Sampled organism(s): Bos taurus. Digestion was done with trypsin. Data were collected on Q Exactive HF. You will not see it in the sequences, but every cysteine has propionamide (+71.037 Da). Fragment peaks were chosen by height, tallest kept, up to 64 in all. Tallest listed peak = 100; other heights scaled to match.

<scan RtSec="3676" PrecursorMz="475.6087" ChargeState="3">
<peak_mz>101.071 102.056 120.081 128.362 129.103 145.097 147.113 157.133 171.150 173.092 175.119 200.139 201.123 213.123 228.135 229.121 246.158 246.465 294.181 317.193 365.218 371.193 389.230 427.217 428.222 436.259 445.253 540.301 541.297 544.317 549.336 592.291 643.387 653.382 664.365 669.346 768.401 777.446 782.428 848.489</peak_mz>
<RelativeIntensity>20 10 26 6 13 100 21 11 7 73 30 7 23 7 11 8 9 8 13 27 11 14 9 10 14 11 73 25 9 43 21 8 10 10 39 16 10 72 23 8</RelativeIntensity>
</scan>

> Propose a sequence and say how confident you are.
{"IPVTELEVVQAAR": 0.99}

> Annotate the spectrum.
101.071 → imm(Q)
102.056 → imm(E)
175.119 → y1
246.158 → y2
317.193 → y3
427.217 → PVTE internal
428.222 → y4-NH3
445.253 → y4
540.301 → b5
544.317 → y5
643.387 → y6
653.382 → b6
669.346 → PVTELE internal
782.428 → b7

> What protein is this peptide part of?
Pitrilysin metalloproteinase 1 (PITRM1, F1MFA3), residues 567 to 579.